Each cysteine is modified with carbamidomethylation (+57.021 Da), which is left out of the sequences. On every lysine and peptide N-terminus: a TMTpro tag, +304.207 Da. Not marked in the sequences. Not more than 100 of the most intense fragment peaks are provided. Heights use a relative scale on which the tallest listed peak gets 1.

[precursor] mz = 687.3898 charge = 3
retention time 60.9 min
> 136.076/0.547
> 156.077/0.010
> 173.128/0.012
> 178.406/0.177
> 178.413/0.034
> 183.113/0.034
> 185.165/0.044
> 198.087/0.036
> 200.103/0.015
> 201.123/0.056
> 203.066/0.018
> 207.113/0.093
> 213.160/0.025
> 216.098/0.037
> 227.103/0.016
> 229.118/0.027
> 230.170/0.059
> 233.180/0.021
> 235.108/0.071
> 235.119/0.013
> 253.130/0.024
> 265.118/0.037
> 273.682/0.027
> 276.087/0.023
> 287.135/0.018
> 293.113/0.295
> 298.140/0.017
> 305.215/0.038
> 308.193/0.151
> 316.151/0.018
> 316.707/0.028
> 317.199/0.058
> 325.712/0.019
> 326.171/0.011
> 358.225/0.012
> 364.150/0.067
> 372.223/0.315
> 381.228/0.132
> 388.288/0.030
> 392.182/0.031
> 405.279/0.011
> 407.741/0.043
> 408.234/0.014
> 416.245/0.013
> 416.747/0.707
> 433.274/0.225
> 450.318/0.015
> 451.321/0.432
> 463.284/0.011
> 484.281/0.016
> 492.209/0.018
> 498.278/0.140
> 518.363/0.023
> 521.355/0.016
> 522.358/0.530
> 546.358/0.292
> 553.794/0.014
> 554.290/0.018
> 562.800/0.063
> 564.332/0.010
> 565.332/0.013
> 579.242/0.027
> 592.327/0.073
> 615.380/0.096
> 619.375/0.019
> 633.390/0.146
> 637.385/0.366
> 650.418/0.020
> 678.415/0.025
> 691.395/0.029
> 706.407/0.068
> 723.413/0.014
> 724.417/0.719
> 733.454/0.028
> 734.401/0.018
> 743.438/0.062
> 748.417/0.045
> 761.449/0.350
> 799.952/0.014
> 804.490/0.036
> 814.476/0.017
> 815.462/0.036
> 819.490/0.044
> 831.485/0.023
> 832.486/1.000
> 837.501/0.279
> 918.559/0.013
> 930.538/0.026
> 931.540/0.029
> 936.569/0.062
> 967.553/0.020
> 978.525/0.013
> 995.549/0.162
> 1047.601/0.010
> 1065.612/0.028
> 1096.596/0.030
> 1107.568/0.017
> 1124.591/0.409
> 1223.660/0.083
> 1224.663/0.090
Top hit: QISQAYEVLSDAK
Confidence in the match: 99%
Other possibilities: none
Modified residues: only the fixed ones; Chemical formula: C79[13C]14H152N18[15N]4O29; Calculated mass: 2059.1447 Da; Explained intensity: 74%; Source protein: DnaJ homolog subfamily A member 1 (DNAJA1, P31689); Species: Homo sapiens
Peak labels: 136.076 (immonium Y) | 173.128 (IS-CO internal) | 183.113 (IS-H2O internal) | 185.165 (VL-CO internal) | 198.087 (SQ-H2O internal) | 200.103 (QA internal) | 201.123 (IS internal) | 203.066 (SD internal) | 207.113 (AY-CO internal) | 213.160 (VL internal) | 216.098 (SQ internal) | 229.118 (EV internal) | 235.108 (AY internal) | 265.118 (YE-CO internal) | 287.135 (SQA internal) | 293.113 (YE internal) | 298.140 (LSD-H2O internal) | 305.215 (tag ion) | 316.151 (LSD internal) | 364.150 (AYE internal) | 392.182 (YEV internal) | 405.279 (a1+) | 433.274 (b1+) | 451.321 (y1+) | 492.209 (QAYE internal) | 518.363 (a2+) | 522.358 (y2+) | 546.358 (b2+) | 615.380 (b3-H2O+) | 619.375 (y3-H2O+) | 633.390 (b3+) | 637.385 (y3+) | 706.407 (y4-H2O+) | 724.417 (y4+) | 733.454 (a4+) | 743.438 (b4-H2O+) | 761.449 (b4+) | 804.490 (a5+) | 814.476 (b5-H2O+) | 815.462 (b5-NH3+) | 819.490 (y5-H2O+) | 832.486 (b5+) | 837.501 (y5+) | 918.559 (y6-H2O+) | 936.569 (y6+) | 967.553 (a6+) | 978.525 (b6-NH3+) | 995.549 (b6+) | 1047.601 (y7-H2O+) | 1065.612 (y7+) | 1096.596 (a7+) | 1107.568 (b7-NH3+) | 1124.591 (b7+) | 1223.660 (b8+) | 1224.663 (b8+ isotope)

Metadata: The sample was sourced from Homo sapiens. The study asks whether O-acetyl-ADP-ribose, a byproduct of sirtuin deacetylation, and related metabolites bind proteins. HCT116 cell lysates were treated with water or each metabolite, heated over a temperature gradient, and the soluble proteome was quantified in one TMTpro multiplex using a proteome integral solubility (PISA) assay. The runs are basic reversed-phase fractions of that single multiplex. The sample: strain: HCT116; material: cell lysate; extract: soluble fraction after 48-58 °C heat gradient; multiplexed treatments: water control, O-acetyl-ADP-ribose, ADP-ribose, nicotinamide, NAD, AMP (1 mM each). Digest: trypsin. Setup: Orbitrap Fusion Lumos, HCD.